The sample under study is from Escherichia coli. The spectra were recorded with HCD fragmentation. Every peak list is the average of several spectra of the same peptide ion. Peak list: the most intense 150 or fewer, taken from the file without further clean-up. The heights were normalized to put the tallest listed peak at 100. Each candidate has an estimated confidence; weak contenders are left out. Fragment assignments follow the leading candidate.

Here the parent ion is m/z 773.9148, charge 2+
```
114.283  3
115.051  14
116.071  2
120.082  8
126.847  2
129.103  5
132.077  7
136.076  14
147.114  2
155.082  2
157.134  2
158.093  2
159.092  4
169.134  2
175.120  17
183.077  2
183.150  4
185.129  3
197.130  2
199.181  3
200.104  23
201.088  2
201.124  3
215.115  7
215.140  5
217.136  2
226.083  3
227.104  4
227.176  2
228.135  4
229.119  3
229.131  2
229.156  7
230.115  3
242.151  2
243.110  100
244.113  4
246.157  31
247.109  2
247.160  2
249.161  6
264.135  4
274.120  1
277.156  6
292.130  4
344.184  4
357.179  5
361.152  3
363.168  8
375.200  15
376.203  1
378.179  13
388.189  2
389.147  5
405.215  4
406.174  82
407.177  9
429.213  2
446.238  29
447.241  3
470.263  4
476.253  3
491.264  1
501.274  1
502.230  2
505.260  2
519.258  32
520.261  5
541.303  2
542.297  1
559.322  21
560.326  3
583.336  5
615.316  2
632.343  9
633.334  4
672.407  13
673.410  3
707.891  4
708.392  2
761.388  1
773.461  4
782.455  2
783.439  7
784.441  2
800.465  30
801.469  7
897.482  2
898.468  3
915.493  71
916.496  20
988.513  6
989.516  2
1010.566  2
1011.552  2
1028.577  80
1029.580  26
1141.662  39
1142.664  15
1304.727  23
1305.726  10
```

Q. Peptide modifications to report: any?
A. Yes, it carries carbamylation on the N-terminus.

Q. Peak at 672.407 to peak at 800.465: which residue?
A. Delta = 128.058; match: glutamine (Q) (residue mass 128.059).

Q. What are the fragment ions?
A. 175.120: y1 +R | 246.157: y2 +A | 375.200: y3 +E | 446.238: y4 +A | 559.322: y5 +L | 672.407: y6 +L | 800.465: y7 +Q | 915.493: y8 +D | 1028.577: y9 +I | 1141.662: y10 +L | 1304.727: y11 +Y | 115.051: b1 +(+43.01)-A | 243.110: b2 +Q | 406.174: b3 +Y | 519.258: b4 +L | 632.343: b5 +I | 988.513: b8 +DQL | 158.093: y1-NH3 | 229.131: y2-NH3 | 429.213: y4-NH3 | 542.297: y5-NH3 | 782.455: y7-H2O | 783.439: y7-NH3 | 897.482: y8-H2O | 898.468: y8-NH3 | 1010.566: y9-H2O | 1011.552: y9-NH3 | 707.891: y12-H2O++ | 226.083: b2-NH3 | 389.147: b3-NH3 | 502.230: b4-NH3 | 615.316: b5-NH3 | 215.115: a2 | 378.179: a3 | 491.264: a4 | 157.134: internal LA-CO | 183.077: internal AE-H2O | 185.129: internal LA | 199.181: internal LI-CO | 201.088: internal AE | 201.124: internal ID-CO | 227.176: internal LI | 229.119: internal ID | 242.151: internal QL | 249.161: internal YL-CO | 264.135: internal QY-CO | 277.156: internal YL | 292.130: internal QY | 357.179: internal IDQ | 405.215: internal QYL | 470.263: internal LIDQ | 505.260: internal YLID | 136.076: imm Y | 244.113: b2 13C | 247.160: y2 13C | 376.203: y3 13C | 407.177: b3 13C | 447.241: y4 13C | 520.261: b4 13C | 560.326: y5 13C | 673.410: y6 13C | 708.392: y12-H2O++ 13C | 784.441: y7-NH3 13C | 801.469: y7 13C | 916.496: y8 13C | 989.516: b8 13C | 1029.580: y9 13C | 1142.664: y10 13C | 1305.726: y11 13C

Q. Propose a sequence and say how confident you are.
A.
1) (+43.01)-AQYLIDQLLAEAR - high

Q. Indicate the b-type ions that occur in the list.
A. b1, b2, b3, b4, b5 and b8.